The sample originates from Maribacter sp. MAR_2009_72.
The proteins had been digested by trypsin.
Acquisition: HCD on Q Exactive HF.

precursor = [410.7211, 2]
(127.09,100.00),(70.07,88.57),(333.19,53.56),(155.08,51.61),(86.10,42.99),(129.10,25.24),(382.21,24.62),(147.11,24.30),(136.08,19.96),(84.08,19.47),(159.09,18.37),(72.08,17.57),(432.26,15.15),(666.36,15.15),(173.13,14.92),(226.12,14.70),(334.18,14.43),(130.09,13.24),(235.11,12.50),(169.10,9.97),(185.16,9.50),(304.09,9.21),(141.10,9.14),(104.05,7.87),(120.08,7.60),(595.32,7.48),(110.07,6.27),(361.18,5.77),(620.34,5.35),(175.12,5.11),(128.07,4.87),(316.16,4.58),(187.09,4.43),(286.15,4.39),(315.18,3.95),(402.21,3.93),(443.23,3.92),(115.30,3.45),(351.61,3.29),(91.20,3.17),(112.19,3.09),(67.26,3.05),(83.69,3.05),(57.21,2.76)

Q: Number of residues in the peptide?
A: The peptide is 7 residues long.

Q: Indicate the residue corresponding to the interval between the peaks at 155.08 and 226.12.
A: Measured gap 71.04 versus residue mass 71.04: a match to alanine (A).

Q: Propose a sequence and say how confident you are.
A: GPAYVWK
Confidence: firm, 99%
Other candidates: none close

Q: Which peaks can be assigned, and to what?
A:
147.11  y1
333.19  y2
432.26  y3
595.32  y4
666.36  y5
382.21  y6^2
155.08  b2
226.12  b3
129.10  y1-18
130.09  y1-17
315.18  y2-18
316.16  y2-17
127.09  a2
402.21  prec-17^2
141.10  int. PA-28
169.10  int. PA
235.11  int. AY
286.15  int. VW
70.07  immonium P
72.08  immonium V
84.08  immonium K-17
136.08  immonium Y
159.09  immonium W

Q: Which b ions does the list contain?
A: b2 and b3.

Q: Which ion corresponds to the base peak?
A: m/z 127.09 is labelled a2, which refers to the first 2 residues (GP), charge 1+, minus CO.

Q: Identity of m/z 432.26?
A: The peak at m/z 432.26 is y3: the last 3 residues (VWK), charge 1+.

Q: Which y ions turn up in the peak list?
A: y1, y2, y3, y4, y5 and y6.